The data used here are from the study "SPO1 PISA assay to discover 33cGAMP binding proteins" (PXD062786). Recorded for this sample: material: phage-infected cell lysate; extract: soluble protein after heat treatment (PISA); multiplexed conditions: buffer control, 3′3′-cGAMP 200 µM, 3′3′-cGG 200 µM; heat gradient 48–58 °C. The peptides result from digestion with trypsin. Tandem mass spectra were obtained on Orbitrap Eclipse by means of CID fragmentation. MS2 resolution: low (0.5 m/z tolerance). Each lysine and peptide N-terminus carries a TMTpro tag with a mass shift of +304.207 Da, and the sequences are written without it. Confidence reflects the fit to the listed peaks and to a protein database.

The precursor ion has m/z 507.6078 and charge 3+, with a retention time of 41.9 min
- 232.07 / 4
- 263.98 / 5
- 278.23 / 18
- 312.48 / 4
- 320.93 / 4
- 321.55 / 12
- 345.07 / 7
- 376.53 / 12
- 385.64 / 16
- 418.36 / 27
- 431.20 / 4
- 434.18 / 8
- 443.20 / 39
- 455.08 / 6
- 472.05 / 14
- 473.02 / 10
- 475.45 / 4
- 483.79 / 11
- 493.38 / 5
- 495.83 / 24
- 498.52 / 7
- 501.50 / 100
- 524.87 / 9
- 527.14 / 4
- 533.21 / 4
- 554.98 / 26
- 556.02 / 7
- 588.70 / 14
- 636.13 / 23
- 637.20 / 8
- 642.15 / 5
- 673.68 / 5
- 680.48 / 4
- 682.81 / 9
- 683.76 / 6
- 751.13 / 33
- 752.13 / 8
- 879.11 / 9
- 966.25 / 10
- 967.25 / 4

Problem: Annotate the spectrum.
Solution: 232.07 -> y2+ +GR, 345.07 -> y3+ +I, 636.13 -> y5+ +YQ, 751.13 -> y6+ +D, 879.11 -> y7+ +Q, 966.25 -> y8+ +S, 483.79 -> y8++, 554.98 -> b2+ +LH, 278.23 -> b2++, 642.15 -> b3+ +S, 321.55 -> b3++, 385.64 -> b4++ +Q, 443.20 -> b5++ +D, 524.87 -> b6++ +Y, 588.70 -> b7++ +Q, 673.68 -> b9++ +IG, 455.08 -> y4-H2O+, 431.20 -> y7-H2O++, 434.18 -> b5-H2O++, 527.14 -> a2+, 376.53 -> y6++ or b4-H2O++, 501.50 -> parent-H2O+++, 556.02 -> b2+ 13C, 637.20 -> y5+ 13C, 752.13 -> y6+ 13C, 967.25 -> y8+ 13C

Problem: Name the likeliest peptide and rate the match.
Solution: LHSQDYQIGR
Estimated confidence: very strong, 99%

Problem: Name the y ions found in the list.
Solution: y2, y3, y5, y6, y7 and y8.